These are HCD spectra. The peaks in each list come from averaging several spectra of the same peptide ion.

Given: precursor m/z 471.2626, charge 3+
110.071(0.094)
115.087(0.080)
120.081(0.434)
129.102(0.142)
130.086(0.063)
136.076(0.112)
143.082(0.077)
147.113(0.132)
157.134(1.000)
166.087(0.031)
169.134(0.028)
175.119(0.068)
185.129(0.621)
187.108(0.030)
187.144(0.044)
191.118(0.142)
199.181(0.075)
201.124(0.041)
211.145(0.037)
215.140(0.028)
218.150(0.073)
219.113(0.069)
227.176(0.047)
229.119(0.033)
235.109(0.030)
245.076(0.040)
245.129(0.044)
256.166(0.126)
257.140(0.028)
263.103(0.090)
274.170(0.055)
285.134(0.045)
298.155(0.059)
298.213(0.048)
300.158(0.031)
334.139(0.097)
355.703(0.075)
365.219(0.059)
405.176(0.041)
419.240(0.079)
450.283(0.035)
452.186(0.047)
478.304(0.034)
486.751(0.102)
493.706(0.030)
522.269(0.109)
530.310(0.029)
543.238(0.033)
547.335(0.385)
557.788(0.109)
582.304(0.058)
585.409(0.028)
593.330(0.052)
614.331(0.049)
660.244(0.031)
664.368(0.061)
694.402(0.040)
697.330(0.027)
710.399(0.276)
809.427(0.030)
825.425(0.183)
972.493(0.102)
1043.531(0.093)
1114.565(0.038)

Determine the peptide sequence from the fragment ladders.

Converting the precursor at m/z 471.2626 (3+) to neutral mass gives 1410.766 Da.

Start at 19.018 (water plus a proton) and follow the y series from the C-terminus:
y1 147.113: +128.095 = K
y3 450.283: +303.170 = a gap that could be F + R
y4 547.335: +97.052 = P
y5 710.399: +163.064 = a mass that would fit Y
y6 825.425: +115.026 = D
y7 972.493: +147.068 = F
y8 1043.531: +71.038 = A
y9 1114.565: +71.034 = A
Beyond the last y ion, up to the whole peptide (MH+): 297.21 = residues not identified by this step

b ladder from the N-terminus, baseline proton = 1.007:
b2 185.129: +184.122 = a gap that could be A + L/I
b3 298.213: +113.084 = L/I

The steps fix (184.122 Da)LAAFD(163.064 Da)P(303.170 Da)K, where a mass stands for residues that they leave open. Any L could be I.

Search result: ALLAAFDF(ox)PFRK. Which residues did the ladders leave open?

Gap 184.122 -> AL (184.121)
Gap 163.064 -> F(ox) (163.063)
Gap 303.170 -> FR (303.170)
Total: 1410.766 Da calculated, 1410.766 Da from the precursor.

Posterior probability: 0.99
Fragment matches: int. AA-28 = 115.087 | immonium F = 120.081 | y1-18 = 129.102 | y1-17 = 130.086 | int. AA = 143.082 | y1 = 147.113 | a2 = 157.134 | b2 = 185.129 | int. AF-28 = 191.118 | int. LL-28 = 199.181 | int. AF = 219.113 | int. LL = 227.176 | int. FD-28 = 235.109 | int. PF = 245.129 | int. LAA = 256.166 | int. FD = 263.103 | y4^2+ = 274.170 | b3 = 298.213 | int. AFD = 334.139 | y5^2+ = 355.703 | int. AAFD = 405.176 | y3 = 450.283 | y7^2+ = 486.751 | y8^2+ = 522.269 | y4-17 = 530.310 | y4 = 547.335 | y9^2+ = 557.788 | y10^2+ = 614.331 | y5 = 710.399 | y6 = 825.425 | y7 = 972.493 | y8 = 1043.531 | y9 = 1114.565